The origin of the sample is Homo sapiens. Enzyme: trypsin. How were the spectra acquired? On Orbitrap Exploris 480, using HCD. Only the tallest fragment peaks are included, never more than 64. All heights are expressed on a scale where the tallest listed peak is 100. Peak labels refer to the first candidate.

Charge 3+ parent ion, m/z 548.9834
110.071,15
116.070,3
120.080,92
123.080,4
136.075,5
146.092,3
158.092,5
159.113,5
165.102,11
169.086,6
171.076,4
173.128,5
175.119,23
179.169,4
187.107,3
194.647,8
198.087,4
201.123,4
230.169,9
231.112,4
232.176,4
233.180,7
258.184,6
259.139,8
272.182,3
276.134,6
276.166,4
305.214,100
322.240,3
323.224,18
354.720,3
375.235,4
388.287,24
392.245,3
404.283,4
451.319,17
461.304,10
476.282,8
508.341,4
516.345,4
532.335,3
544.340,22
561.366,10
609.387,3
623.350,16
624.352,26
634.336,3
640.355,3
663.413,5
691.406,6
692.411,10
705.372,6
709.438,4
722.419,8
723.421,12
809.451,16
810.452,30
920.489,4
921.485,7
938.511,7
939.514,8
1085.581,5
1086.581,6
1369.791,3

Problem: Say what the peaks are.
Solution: 120.080 [immonium F]; 158.092 [y1-NH3]; 175.119 [y1]; 259.139 [y2-NH3]; 272.182 [b2-H2O(2+)]; 276.166 [y2]; 305.214 [intact tag]; 354.720 [b3(2+)]; 375.235 [y3]; 476.282 [y4]; 544.340 [b2-NH3]; 561.366 [b2]; 623.350 [y5]; 691.406 [b3-NH3]; 722.419 [y6]; 809.451 [y7]; 920.489 [y8-NH3]

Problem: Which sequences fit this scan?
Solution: QK(tmtpro)FQSVFTVTR (0.99)